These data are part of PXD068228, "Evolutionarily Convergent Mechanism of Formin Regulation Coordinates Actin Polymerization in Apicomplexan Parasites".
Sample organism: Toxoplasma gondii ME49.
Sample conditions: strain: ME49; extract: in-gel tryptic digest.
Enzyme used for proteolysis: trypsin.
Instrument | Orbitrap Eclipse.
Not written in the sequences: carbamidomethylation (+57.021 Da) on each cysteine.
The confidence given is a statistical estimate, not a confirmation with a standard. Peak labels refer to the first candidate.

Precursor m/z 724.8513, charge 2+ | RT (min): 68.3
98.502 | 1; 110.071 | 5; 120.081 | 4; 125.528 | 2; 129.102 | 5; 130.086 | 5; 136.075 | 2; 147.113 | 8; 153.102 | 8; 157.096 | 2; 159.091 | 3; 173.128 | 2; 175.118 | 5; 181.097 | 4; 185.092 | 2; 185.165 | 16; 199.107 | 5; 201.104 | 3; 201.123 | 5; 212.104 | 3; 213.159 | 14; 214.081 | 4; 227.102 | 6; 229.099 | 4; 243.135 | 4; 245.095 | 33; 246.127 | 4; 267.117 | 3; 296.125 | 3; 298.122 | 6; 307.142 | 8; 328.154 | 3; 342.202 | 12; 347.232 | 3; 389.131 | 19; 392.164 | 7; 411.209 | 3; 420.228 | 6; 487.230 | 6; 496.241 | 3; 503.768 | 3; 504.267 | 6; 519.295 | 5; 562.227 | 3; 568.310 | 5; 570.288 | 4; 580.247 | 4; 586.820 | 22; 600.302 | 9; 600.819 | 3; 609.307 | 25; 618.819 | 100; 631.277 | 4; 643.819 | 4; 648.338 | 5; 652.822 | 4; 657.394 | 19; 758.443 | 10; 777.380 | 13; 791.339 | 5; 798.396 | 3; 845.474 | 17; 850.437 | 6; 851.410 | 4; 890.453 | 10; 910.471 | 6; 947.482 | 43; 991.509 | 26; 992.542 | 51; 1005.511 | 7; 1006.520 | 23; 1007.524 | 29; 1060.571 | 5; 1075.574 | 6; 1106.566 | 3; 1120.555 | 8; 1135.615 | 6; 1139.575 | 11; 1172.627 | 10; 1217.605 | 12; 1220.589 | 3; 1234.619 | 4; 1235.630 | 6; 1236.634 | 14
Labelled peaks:
y1-H2O: 129.10
y1-NH3: 130.09
y1: 147.11
b3-H2O: 214.08
y2: 307.14
y3: 420.23
y4: 519.30
y10-H2O^2+: 600.30
y10^2+: 609.31
y11-H2O^2+: 643.82
y5: 648.34
y11^2+: 652.82
y6: 777.38
y8: 991.51
y9: 1120.56
y10: 1217.61
Peptide call: GSSPETLEEVLCK - confident, 99%
Mods: only the fixed ones | Chemical formula: C60H101N15O24S | Monoisotopic mass: 1447.6865 Da | Share of listed intensity explained: 18% | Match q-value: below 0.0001 | Organism: Toxoplasma gondii | Residues whose order the peaks leave open: G1-S2, T6-L7
Probable co-eluting peptide: IVPM(+15.99)FSTPNVTVK, charge 2, m/z 724.89; its peaks: b2 213.16, y6 657.39, y7 758.44, y8 845.47, y9 992.54, y10 1139.58, y11 1236.63